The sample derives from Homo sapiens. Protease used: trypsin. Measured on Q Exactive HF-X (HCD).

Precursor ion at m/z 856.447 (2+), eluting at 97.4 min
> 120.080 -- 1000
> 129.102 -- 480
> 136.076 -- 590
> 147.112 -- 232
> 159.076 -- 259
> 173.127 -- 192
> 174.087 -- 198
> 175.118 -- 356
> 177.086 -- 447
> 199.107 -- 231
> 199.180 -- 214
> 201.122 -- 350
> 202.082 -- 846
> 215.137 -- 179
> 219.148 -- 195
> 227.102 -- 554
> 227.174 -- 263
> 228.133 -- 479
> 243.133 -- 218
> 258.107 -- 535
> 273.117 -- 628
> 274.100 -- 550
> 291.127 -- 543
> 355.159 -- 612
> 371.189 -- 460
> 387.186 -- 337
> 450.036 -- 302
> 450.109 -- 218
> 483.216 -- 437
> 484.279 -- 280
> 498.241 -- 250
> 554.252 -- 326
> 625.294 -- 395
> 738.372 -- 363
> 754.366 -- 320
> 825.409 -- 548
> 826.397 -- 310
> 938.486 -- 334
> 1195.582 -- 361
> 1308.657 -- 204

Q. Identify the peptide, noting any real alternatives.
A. LSPEQQAAIQELLNSA - 0.99

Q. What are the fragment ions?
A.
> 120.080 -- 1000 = ?
> 129.102 -- 480 = ?
> 136.076 -- 590 = ?
> 147.112 -- 232 = ?
> 159.076 -- 259 = y(2)-H2O
> 173.127 -- 192 = a(2)
> 174.087 -- 198 = ?
> 175.118 -- 356 = ?
> 177.086 -- 447 = y(2)
> 199.107 -- 231 = ?
> 199.180 -- 214 = ?
> 201.122 -- 350 = b(2)
> 202.082 -- 846 = ?
> 215.137 -- 179 = ?
> 219.148 -- 195 = ?
> 227.102 -- 554 = ?
> 227.174 -- 263 = ?
> 228.133 -- 479 = ?
> 243.133 -- 218 = ?
> 258.107 -- 535 = ?
> 273.117 -- 628 = y(3)-H2O
> 274.100 -- 550 = y(3)-NH3
> 291.127 -- 543 = y(3)
> 355.159 -- 612 = internal PEQ
> 371.189 -- 460 = internal IQE
> 387.186 -- 337 = y(4)-NH3
> 450.036 -- 302 = ?
> 450.109 -- 218 = ?
> 483.216 -- 437 = internal PEQQ
> 484.279 -- 280 = ?
> 498.241 -- 250 = ?
> 554.252 -- 326 = internal PEQQA
> 625.294 -- 395 = ?
> 738.372 -- 363 = ?
> 754.366 -- 320 = b(7)
> 825.409 -- 548 = b(8)
> 826.397 -- 310 = ?
> 938.486 -- 334 = b(9)
> 1195.582 -- 361 = b(11)
> 1308.657 -- 204 = b(12)

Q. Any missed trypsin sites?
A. No.

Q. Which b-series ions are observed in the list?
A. b2, b7, b8, b9, b11 and b12.

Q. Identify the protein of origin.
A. Importin-5 (IPO5, O00410), residues 1082 to 1097.